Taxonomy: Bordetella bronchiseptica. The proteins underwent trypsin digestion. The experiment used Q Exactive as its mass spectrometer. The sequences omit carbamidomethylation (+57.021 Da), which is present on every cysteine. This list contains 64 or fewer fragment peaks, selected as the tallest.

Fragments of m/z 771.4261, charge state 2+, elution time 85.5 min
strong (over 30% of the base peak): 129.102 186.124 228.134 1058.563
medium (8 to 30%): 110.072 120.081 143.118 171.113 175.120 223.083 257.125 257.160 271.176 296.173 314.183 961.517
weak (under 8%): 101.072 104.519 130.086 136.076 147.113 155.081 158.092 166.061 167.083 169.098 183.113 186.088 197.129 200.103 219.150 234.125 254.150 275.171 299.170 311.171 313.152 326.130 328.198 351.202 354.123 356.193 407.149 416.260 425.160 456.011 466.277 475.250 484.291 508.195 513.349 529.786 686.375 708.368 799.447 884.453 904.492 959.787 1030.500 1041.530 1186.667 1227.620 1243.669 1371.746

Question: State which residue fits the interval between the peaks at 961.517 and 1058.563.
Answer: It works out to 97.046, which fits proline (P) (residue mass 97.053).

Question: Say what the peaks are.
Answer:
175.120 y1 +R
416.260 y3 +QL
708.368 y5 +YE
904.492 y7 +PV
961.517 y8 +G
1058.563 y9 +P
529.786 y9^2
1186.667 y10 +K
1243.669 y11 +G
1371.746 y13 +GA
686.375 y13^2
171.113 b2 +AV
228.134 b3 +G
299.170 b4 +A
356.193 b5 +G
484.291 b6 +K
158.092 y1-NH3
271.176 y2-NH3
1041.530 y9-NH3
466.277 b6-H2O
311.171 b8-NH3^2
143.118 a2
328.198 a5
155.081 internal-PG
186.088 internal-GAG
186.124 internal-GK
197.129 internal-PV
254.150 internal-GPV
257.160 internal-AGK
314.183 internal-GAGK
351.202 internal-PGPV
101.072 imm(Q)
136.076 imm(Y)

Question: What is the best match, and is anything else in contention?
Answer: AVGAGKPGPVYEQLR [99%]

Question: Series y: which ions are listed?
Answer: y1, y3, y5, y7, y8, y9, y10, y11 and y13.